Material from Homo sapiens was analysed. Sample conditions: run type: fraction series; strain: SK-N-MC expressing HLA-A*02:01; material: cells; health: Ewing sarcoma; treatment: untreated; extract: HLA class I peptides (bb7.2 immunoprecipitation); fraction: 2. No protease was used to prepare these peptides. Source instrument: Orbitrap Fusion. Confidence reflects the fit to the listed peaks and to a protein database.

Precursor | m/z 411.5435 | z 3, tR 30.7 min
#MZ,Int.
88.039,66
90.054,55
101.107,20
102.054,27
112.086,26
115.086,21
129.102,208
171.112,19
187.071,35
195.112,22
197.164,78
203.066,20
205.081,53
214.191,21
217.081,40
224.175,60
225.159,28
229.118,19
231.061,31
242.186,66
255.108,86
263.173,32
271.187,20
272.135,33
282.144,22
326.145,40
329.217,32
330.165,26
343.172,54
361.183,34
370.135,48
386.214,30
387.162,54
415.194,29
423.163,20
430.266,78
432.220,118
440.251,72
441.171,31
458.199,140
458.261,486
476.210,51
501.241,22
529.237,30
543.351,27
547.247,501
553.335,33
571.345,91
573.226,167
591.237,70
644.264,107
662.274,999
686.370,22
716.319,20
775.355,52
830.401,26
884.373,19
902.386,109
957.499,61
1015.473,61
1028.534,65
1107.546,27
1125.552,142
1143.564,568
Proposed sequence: KLSELDDRADA [firm, 99%]
Theoretical neutral mass: 1231.6044 Da
Bond coverage: 9 of 10
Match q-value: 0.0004
Order not shown by the fragments: K1-L2
Fragment annotation:
| m/z | ion |
|---|---|
| 88.039 | immonium D |
| 90.054 | y1 |
| 101.107 | a1 |
| 102.054 | immonium E |
| 112.086 | immonium R-NH3 |
| 187.071 | y2-H2O |
| 203.066 | internal DD-CO |
| 205.081 | y2 |
| 214.191 | a2 |
| 217.081 | internal SE |
| 224.175 | b2-H2O |
| 225.159 | b2-NH3 |
| 229.118 | internal LD |
| 231.061 | internal DD |
| 242.186 | b2 |
| 272.135 | internal DR |
| 329.217 | b3 |
| 330.165 | internal LSE |
| 343.172 | internal DRA |
| 387.162 | internal DDR |
| 415.194 | y4-NH3 |
| 430.266 | a4 |
| 432.220 | y4 |
| 440.251 | b4-H2O |
| 458.199 | internal DDRA |
| 458.261 | b4 |
| 529.237 | y5-H2O |
| 543.351 | a5 |
| 547.247 | y5 |
| 553.335 | b5-H2O |
| 571.345 | b5 |
| 644.264 | y6-H2O |
| 662.274 | y6 |
| 686.370 | b6 |
| 775.355 | y7 |
| 957.499 | b8 |
| 1028.534 | b9 |
| 1125.552 | b10-H2O |
| 1143.564 | b10 |